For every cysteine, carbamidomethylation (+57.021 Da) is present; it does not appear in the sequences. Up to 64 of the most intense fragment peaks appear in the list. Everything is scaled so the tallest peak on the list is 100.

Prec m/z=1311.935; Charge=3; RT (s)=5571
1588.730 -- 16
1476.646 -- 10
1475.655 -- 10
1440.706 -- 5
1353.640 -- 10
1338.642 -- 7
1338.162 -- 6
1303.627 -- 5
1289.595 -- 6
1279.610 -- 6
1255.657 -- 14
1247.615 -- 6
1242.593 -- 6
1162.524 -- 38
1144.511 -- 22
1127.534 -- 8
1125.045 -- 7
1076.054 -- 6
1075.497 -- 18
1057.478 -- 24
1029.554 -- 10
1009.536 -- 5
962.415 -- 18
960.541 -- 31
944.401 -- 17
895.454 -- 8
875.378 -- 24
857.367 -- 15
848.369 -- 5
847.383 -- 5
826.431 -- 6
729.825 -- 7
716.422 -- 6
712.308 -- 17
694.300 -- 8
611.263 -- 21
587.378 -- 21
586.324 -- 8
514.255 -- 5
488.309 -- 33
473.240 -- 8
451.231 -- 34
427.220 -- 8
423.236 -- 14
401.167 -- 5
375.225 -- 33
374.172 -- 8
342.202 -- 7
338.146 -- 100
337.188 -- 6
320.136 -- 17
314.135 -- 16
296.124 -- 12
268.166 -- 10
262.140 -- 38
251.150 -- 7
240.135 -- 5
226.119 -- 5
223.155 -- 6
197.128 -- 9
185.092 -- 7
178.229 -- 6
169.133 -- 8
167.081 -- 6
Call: AEHICTYSLSPSELPVASVEKDS[Phospho]PES[Phospho]PFEVIIDK, probability 0.80; or AEHICTYSLSPSELPVAS[Phospho]VEKDSPES[Phospho]PFEVIIDK, probability 0.15
Neutral mass: 3932.783 Da
Fragment annotation (top candidate):
| m/z | ion |
|---|---|
| 338.146 | b3+ |
| 1162.524 | b10+ |
| 262.140 | y2+ |
| 451.231 | b4+ |
| 375.225 | y3+ |
| 488.309 | y4+ |
| 960.541 | y8+ |
| 1057.478 | b9-H2O+ |
| 875.378 | b7+ |
| 1144.511 | b10-H2O+ |
| 587.378 | y5+ |
| 611.263 | b5+ |
| 962.415 | b8+ |
| 1075.497 | b9+ |
| 944.401 | b8-H2O+ |
| 320.136 | b3-H2O+ |
| 712.308 | b6+ |
| 314.135 | int. PSE |
| 1588.730 | b14+ |
| 857.367 | b7-H2O+ |
| 423.236 | a4+ |
| 1255.657 | y11-H3PO4+ |
| 296.124 | int. PSE-H2O |
| 268.166 | int. PVA |
| 1029.554 | y9-H3PO4+ |
| 1476.646 | b13+ M+1 |
| 1475.655 | b13+ |
| 1353.640 | y11+ |
| 197.128 | int. PV |
| 694.300 | b6-H2O+ |
| 586.324 | int. PFEVI |
| 427.220 | int. PSEL |
| 374.172 | int. PFE |
| 169.133 | int. PV-CO |
| 1127.534 | y9+ |
| 473.240 | int. PFEV |
| 251.150 | int. HI |
| 185.092 | int. SP |
| 342.202 | int. EVI |
| 167.081 | int. SP-H2O |
| 223.155 | int. HI-CO |
| 716.422 | y6+ |
| 847.383 | a7+ |
| 401.167 | int. SPSE |
| 226.119 | b4++ |

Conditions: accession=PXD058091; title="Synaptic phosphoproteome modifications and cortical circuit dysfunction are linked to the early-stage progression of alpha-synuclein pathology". Source species: Mus musculus. Proteins were subjected to digestion with trypsin. These are HCD spectra acquired on Orbitrap Fusion Lumos.